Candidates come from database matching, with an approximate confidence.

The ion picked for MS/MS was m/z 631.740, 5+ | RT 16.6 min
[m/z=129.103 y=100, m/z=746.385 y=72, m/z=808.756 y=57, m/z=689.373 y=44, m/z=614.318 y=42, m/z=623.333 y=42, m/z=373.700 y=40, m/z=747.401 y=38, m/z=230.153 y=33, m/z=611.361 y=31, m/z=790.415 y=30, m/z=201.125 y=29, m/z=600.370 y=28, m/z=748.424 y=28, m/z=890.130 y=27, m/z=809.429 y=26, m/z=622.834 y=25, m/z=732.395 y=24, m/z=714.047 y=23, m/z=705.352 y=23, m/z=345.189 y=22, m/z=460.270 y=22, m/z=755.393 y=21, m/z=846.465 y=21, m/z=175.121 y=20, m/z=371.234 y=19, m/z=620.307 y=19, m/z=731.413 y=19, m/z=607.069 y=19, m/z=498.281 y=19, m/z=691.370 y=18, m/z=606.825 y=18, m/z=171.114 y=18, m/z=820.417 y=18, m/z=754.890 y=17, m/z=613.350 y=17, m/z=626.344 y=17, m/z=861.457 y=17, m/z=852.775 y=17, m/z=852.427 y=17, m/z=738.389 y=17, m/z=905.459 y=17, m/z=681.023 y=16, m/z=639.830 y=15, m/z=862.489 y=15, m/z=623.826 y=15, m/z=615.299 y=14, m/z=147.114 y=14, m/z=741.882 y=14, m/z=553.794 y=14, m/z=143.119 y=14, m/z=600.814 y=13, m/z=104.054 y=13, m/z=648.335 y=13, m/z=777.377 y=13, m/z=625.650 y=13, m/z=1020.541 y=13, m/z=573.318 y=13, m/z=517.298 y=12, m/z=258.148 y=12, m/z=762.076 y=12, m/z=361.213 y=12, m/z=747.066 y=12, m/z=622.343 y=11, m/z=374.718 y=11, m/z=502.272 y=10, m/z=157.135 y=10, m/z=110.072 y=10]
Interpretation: TKSGIIMPDTAKEKPQEGEVVAVGPGKMEK
Match confidence: high
Chemical formula: C136H232N36O45S2
Calculated monoisotopic mass: 3153.6414 Da
Bond coverage: 12 of 29
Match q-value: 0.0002
Protein: Co-chaperonin GroES (groES, A0A8S0XB40)
Residues: 21-50
Neutral mass: 3153.664 Da
Stretches of unproven order: T1-K2, S3-I5, P8-A11, E13-E19, A22-V23, P25-E29
Matched peaks:
147.114: y1
689.373: y6
345.189: y6++
746.385: y7
373.700: y7++
1020.541: y19++
808.756: y23+++
852.427: y24+++
890.130: y25+++
230.153: b2
600.370: b6
731.413: b7
622.343: b12++
681.023: b19+++
714.047: b20+++
747.066: b21+++
129.103: y1-H2O
258.148: y2-H2O
790.415: b15-H2O++
371.234: int. SGII
104.054: imm. M

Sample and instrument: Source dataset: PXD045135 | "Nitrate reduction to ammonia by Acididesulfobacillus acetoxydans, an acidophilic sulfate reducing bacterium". Organism(s): Acididesulfobacillus acetoxydans. Conditions of this sample: strain: DSM 29876; material: cells; medium: anoxic basal medium with glycerol and yeast extract; time: mid-exponential phase; treatment: nitrate as electron acceptor (20 mM nitrate). The protease used was trypsin. Instrument = Orbitrap Exploris 480; fragmentation = HCD.